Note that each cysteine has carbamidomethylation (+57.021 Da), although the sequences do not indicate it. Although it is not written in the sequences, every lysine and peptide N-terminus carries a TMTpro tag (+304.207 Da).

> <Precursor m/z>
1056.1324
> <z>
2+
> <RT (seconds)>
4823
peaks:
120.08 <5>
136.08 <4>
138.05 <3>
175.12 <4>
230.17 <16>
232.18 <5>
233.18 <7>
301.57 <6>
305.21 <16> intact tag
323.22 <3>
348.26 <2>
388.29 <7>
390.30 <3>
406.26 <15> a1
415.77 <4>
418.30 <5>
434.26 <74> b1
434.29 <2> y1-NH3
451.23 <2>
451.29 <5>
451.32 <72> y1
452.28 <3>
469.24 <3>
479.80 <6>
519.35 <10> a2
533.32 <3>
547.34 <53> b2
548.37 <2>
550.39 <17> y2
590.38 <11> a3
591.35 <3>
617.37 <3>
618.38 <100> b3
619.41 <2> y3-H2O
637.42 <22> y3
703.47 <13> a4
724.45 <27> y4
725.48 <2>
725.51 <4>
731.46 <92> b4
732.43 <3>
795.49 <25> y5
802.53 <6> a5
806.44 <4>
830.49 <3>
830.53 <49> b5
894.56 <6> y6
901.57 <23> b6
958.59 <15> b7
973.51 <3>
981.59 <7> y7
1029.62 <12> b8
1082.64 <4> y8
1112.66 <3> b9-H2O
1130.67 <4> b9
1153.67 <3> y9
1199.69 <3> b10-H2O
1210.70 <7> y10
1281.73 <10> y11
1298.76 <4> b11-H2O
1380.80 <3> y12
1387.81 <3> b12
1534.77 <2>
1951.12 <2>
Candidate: ELALVAGATSVASSVK 99%
Molecular formula: C81[13C]14H165N19[15N]4O29; Theoretical neutral mass: 2110.2495 Da; Mass error: +0.4 ppm; Backbone bonds with an ion: 15 of 15; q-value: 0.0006; Protein: E3 ubiquitin-protein ligase BRE1B (Rnf40, Q8CJB9); Neutral mass: 2110.250 Da

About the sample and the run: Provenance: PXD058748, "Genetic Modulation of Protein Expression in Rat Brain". The sample originates from Rattus norvegicus. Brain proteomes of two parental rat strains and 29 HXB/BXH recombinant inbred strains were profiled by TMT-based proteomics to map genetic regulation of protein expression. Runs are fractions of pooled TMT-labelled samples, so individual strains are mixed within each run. The sample: material: whole brain. Proteolysis: trypsin. Mass spectrometer: Orbitrap Fusion. Fragmentation method: HCD.